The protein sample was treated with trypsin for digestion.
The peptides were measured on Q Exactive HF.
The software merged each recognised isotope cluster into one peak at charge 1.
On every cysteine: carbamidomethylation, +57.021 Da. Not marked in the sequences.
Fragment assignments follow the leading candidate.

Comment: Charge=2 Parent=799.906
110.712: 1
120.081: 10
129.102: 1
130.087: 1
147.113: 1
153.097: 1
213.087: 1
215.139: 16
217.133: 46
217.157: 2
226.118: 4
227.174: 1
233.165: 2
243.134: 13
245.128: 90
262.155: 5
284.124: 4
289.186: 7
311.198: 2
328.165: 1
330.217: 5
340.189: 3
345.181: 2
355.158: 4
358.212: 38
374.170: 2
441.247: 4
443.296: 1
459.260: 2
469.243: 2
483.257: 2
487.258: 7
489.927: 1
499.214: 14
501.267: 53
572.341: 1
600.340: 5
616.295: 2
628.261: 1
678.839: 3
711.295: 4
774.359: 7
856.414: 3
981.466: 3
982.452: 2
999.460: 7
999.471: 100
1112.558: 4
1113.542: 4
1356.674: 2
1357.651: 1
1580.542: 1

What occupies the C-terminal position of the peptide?
Lysine (K)

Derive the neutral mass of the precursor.
M = (m/z − 1.00728) × 2 = 1597.797 Da.

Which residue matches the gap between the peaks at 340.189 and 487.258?
The separation is 147.069, consistent with phenylalanine (F) at residue mass 147.068.

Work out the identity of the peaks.
147.113: y(1) +K, 289.186: y(3) +AA, 501.267: y(5) +PD, 616.295: y(6) +D, 774.359: y(8) +GT, 999.471: y(10) +PQ, 1112.558: y(11) +L, 1356.674: y(13) +PF, 678.839: y(13) 2+, 243.134: b(2) +IE, 340.189: b(3) +P, 487.258: b(4) +F, 600.340: b(5) +L, 129.102: y(1)-H2O, 130.087: y(1)-NH3, 483.257: y(5)-H2O, 981.466: y(10)-H2O, 982.452: y(10)-NH3, 469.243: b(4)-H2O, 215.139: a(2), 459.260: a(4), 572.341: a(5), 213.087: DP internal, 217.133: PF-CO internal, 226.118: PQ internal, 245.128: PF internal, 284.124: PDA internal, 358.212: PFL internal, 374.170: EPF internal, 499.214: PQGTD internal, 120.081: imm. F

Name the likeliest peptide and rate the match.
IEPFLPQGTDPDAAK, 0.99

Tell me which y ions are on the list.
y1, y3, y5, y6, y8, y10, y11 and y13.

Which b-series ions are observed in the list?
b2, b3, b4 and b5.

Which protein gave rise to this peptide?
RFX-type winged-helix domain-containing protein (BJF96_g1402, A0A2J8E2X3), residues 380 to 394.

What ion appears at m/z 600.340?
The signal at m/z 600.340 corresponds to b(5), namely the first 5 residues (IEPFL), charge 1+.